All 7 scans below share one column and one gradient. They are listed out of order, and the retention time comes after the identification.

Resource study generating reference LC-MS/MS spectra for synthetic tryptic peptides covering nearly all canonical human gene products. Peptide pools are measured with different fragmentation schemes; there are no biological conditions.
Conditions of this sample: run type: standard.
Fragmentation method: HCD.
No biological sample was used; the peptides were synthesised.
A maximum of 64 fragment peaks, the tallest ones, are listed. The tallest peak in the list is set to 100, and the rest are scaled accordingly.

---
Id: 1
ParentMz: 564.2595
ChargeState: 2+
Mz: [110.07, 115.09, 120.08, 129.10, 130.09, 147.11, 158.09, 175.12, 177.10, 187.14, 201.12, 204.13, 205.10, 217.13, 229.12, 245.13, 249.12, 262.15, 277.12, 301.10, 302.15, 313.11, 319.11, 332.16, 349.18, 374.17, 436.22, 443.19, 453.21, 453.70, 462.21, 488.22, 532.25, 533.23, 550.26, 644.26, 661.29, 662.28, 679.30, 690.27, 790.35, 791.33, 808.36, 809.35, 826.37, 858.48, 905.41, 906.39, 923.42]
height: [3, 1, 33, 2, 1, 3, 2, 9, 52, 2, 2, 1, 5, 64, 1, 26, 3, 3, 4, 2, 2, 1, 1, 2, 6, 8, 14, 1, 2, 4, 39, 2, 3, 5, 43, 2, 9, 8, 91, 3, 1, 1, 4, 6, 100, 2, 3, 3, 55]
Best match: GFPFENSSSR 99%
Identified fragments: 120.08 imm. F, 158.09 y1-NH3, 175.12 y1, 177.10 a2, 205.10 b2, 217.13 FP-CO internal, 245.13 FP internal, 249.12 FE-CO internal, 262.15 y2, 277.12 FE internal, 302.15 b3, 332.16 y3-NH3, 349.18 y3, 374.17 PFE internal, 436.22 y4, 453.21 y8-H2O 2+, 453.70 y8-NH3 2+, 462.21 y8 2+, 488.22 PFEN internal, 532.25 y5-H2O, 533.23 y5-NH3, 550.26 y5, 661.29 y6-H2O, 662.28 y6-NH3, 679.30 y6, 808.36 y7-H2O, 809.35 y7-NH3, 826.37 y7, 905.41 y8-H2O, 906.39 y8-NH3, 923.42 y8
RT (min): 33.8

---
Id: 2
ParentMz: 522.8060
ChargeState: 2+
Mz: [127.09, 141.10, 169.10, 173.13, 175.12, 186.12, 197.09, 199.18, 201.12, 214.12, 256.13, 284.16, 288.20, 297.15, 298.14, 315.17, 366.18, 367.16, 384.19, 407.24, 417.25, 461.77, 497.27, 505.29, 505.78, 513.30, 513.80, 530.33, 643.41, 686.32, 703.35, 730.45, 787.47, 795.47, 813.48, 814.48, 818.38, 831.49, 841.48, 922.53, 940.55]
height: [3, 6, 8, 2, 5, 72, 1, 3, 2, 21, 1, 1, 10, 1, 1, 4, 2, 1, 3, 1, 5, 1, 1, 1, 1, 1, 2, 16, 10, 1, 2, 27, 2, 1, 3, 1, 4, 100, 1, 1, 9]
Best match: NVTSILELR 99%
Identified fragments: 173.13 VT-CO internal, 175.12 y1, 186.12 a2, 197.09 b2-NH3, 201.12 VT internal, 214.12 b2, 288.20 y2, 297.15 b3-H2O, 298.14 b3-NH3, 315.17 b3, 384.19 b4-H2O, 407.24 y7-H2O 2+, 417.25 y3, 497.27 b5-H2O, 513.30 y4-NH3, 513.80 precursor-H2O 2+, 530.33 y4, 643.41 y5, 730.45 y6, 813.48 y7-H2O, 831.49 y7
RT (min): 43.3

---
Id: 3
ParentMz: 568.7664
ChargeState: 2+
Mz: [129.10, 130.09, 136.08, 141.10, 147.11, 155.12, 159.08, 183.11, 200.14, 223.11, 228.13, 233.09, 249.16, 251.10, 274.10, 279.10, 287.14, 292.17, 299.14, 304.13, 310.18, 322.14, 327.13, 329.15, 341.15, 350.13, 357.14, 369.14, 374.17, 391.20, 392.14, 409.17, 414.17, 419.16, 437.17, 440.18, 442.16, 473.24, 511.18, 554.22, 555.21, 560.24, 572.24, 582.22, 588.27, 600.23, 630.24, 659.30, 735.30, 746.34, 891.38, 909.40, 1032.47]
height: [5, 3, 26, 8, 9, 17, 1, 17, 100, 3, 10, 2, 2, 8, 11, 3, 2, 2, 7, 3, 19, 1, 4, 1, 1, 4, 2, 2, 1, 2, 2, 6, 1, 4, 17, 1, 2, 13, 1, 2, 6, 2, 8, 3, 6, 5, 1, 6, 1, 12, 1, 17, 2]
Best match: NIYSADYYK 99%
Identified fragments: 129.10 y1-H2O, 130.09 y1-NH3, 136.08 imm. Y, 147.11 y1, 159.08 SA internal, 200.14 a2, 223.11 YS-CO internal, 228.13 b2, 233.09 YS-H2O internal, 251.10 YS internal, 274.10 SAD internal, 279.10 DY internal, 292.17 y2-H2O, 299.14 YY-CO internal, 304.13 YSA-H2O internal, 310.18 y2, 322.14 YSA internal, 327.13 YY internal, 350.13 ADY internal, 374.17 b3-NH3, 437.17 YSAD internal, 442.16 DYY internal, 473.24 y3, 588.27 y4, 659.30 y5, 746.34 y6, 891.38 y7-H2O, 909.40 y7
RT (min): 28.6

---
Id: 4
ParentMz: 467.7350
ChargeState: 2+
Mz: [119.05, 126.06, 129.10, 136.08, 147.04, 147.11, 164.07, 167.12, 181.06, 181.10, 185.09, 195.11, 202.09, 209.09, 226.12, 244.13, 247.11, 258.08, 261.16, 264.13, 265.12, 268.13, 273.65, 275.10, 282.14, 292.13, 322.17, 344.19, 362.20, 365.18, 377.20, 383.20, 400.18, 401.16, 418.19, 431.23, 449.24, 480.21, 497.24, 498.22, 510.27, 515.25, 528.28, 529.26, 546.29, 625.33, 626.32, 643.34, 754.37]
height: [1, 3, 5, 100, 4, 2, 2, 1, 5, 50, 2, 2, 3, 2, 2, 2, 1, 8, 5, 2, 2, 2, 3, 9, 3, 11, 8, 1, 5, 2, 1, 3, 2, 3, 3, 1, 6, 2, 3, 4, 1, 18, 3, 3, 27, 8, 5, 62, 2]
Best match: YQPPSTNK 99%
Identified fragments: 129.10 y1-H2O, 136.08 imm. Y, 147.11 y1, 167.12 PP-CO internal, 185.09 PS internal, 195.11 PP internal, 226.12 QP internal, 244.13 y2-NH3, 261.16 y2, 264.13 a2, 273.65 y5 2+, 275.10 b2-NH3, 282.14 PPS internal, 292.13 b2, 322.17 y6 2+, 344.19 y3-H2O, 362.20 y3, 377.20 y7-H2O 2+, 383.20 PPST internal, 431.23 y4-H2O, 449.24 y4, 497.24 PPSTN internal, 528.28 y5-H2O, 529.26 y5-NH3, 546.29 y5, 625.33 y6-H2O, 643.34 y6, 754.37 y7-NH3
RT (min): 14.1

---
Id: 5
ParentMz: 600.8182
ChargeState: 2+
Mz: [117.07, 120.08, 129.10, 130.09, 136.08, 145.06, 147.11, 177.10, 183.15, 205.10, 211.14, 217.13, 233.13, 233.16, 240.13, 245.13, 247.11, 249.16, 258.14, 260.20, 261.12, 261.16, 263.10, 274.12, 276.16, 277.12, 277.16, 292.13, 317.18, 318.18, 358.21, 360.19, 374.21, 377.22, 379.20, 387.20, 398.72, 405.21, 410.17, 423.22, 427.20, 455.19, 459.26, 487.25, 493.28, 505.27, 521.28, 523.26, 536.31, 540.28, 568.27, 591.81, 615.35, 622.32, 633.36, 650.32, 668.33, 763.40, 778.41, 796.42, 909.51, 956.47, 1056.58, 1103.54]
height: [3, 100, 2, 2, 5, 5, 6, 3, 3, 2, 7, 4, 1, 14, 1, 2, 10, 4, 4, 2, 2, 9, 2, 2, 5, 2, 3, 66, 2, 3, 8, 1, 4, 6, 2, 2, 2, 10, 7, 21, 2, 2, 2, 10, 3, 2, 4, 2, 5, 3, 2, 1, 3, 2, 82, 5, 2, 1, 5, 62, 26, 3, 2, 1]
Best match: SGFLYPLFEK 99%
Identified fragments: 117.07 a2, 120.08 imm. F, 129.10 y1-H2O, 130.09 y1-NH3, 136.08 imm. Y, 145.06 b2, 147.11 y1, 177.10 GF-CO internal, 183.15 PL-CO internal, 205.10 GF internal, 211.14 PL internal, 233.13 YP-CO internal, 233.16 FL-CO internal, 249.16 LY-CO internal, 258.14 y2-H2O, 261.12 YP internal, 261.16 FL internal, 274.12 b3-H2O, 276.16 y2, 277.12 FE internal, 277.16 LY internal, 292.13 b3, 317.18 y5 2+, 318.18 GFL internal, 358.21 PLF internal, 374.21 LYP internal, 377.22 a4, 387.20 b4-H2O, 398.72 y6 2+, 405.21 b4, 423.22 y3, 487.25 PLFE internal, 521.28 FLYP internal, 536.31 y4, 540.28 a5, 568.27 b5, 591.81 precursor-H2O 2+, 615.35 y5-H2O, 633.36 y5, 778.41 b7, 796.42 y6, 909.51 y7, 1056.58 y8
RT (min): 50.8

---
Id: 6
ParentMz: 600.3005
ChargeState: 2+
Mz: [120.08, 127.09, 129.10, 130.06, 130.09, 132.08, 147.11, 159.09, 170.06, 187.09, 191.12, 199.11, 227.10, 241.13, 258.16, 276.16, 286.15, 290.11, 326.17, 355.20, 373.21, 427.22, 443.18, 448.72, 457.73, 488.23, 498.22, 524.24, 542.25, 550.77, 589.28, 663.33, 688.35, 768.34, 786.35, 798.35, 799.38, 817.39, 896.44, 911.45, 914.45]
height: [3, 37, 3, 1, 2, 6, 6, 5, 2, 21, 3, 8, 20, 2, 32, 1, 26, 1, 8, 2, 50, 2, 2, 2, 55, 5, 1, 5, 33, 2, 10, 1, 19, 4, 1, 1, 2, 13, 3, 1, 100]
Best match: VWPEVTDPEK 99%
Identified fragments: 129.10 y1-H2O, 130.09 y1-NH3, 147.11 y1, 159.09 imm. W, 199.11 PE-CO internal, 227.10 PE internal, 258.16 a2, 276.16 y2, 286.15 b2, 326.17 PEV internal, 355.20 y3-H2O, 373.21 y3, 427.22 PEVT internal, 443.18 TDPE internal, 448.72 y8-H2O 2+, 457.73 y8 2+, 488.23 y4, 542.25 PEVTD internal, 550.77 y9 2+, 589.28 y5, 688.35 y6, 817.39 y7, 896.44 y8-H2O, 914.45 y8
RT (min): 34.0

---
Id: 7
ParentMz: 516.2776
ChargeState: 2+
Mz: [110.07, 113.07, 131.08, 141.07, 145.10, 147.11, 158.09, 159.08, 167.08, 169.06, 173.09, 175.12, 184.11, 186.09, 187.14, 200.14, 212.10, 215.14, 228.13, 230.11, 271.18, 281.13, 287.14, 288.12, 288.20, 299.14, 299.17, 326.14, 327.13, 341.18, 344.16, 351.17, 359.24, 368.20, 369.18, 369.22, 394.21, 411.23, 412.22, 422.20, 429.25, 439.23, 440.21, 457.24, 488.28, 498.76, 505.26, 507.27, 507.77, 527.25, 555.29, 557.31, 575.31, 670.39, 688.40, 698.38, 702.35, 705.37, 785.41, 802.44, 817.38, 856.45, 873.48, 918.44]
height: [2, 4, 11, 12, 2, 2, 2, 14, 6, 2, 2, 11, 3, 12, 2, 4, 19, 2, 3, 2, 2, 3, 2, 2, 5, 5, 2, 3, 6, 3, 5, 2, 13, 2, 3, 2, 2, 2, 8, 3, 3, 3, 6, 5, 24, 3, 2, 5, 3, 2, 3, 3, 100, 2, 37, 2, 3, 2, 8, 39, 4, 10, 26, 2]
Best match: GTANLSEAIR 99%
Identified fragments: 131.08 a2, 141.07 b2-H2O, 145.10 TA-CO internal, 158.09 y1-NH3, 159.08 b2, 173.09 TA internal, 175.12 y1, 186.09 AN internal, 200.14 NL-CO internal, 212.10 b3-H2O, 228.13 NL internal, 230.11 b3, 271.18 y2-NH3, 287.14 TAN internal, 288.12 SEA internal, 288.20 y2, 299.17 ANL internal, 326.14 b4-H2O, 327.13 b4-NH3, 344.16 b4, 359.24 y3, 429.25 a5, 439.23 b5-H2O, 440.21 b5-NH3, 457.24 b5, 488.28 y4, 507.27 precursor-H2O 2+, 507.77 precursor-NH3 2+, 527.25 b6-NH3, 557.31 y5-H2O, 575.31 y5, 670.39 y6-H2O, 688.40 y6, 785.41 y7-NH3, 802.44 y7, 856.45 y8-NH3, 873.48 y8
RT (min): 27.5